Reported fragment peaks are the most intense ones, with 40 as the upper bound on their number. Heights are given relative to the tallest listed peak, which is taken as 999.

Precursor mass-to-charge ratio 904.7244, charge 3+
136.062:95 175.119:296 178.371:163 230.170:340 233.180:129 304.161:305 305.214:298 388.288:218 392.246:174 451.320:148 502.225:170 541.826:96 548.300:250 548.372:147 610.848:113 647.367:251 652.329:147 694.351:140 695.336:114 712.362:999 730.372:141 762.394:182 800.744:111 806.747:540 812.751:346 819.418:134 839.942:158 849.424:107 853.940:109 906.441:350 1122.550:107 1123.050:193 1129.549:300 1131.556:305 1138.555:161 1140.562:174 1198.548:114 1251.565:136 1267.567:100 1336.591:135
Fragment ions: 712.362 y6-H3PO4; 806.747 y12-H2O^2; 906.441 y8-H3PO4; 304.161 y2; 305.214 whole tag; 175.119 y1; 392.246 b1; 502.225 y4-H3PO4; 1198.548 y10-H3PO4; 849.424 y7-H3PO4; 541.826 b5^2
Candidates:
- (+304.21)-SGSNK(+304.21)S(+79.97)S(+79.97)YEGHPLS(+79.97)EER [0.65]
- (+304.21)-SGS(+79.97)NK(+304.21)SS(+79.97)YEGHPLS(+79.97)EER [0.05]
- anything else [0.30]
Neutral mass: 2711.151 Da

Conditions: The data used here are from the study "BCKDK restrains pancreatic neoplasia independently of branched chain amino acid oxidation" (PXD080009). Material from Mus musculus was analysed. The sample was digested using trypsin. These are HCD spectra acquired on Orbitrap Fusion Lumos.